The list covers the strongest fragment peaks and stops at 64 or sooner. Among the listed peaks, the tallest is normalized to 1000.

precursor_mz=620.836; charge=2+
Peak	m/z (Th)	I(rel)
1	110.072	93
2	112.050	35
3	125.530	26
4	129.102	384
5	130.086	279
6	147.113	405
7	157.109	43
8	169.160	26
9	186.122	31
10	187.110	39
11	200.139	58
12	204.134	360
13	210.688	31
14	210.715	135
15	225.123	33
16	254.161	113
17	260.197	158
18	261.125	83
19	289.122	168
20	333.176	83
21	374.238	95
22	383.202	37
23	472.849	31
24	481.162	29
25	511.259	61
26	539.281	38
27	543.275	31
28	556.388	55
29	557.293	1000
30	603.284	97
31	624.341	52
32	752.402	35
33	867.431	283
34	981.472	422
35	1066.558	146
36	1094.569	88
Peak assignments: 981.472 [b8], 147.113 [y1], 129.102 [y1-H2O], 867.431 [b7], 130.086 [y1-NH3], 260.197 [y2], 1066.558 [y9-H2O], 254.161 [b2], 374.238 [y3], 1094.569 [b9], 511.259 [b4], 624.341 [b5], 383.202 [b3], 752.402 [b6]
Rank 1: RPEQLQDNLK 99%
Calculated monoisotopic mass: 1239.6571 Da | Share of listed intensity explained: 50% | Cleavages seen: 8 of 9 | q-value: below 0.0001 | Taxon: Bacillus subtilis | Precursor neutral mass: 1239.657 Da | Stretches of unproven order: R1-P2

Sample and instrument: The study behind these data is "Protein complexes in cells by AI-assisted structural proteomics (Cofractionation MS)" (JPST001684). The biological source of the sample is Bacillus subtilis subsp. subtilis str. 168. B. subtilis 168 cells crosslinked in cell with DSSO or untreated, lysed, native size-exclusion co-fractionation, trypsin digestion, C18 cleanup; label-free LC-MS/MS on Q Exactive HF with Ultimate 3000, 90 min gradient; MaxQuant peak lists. Digested with trypsin.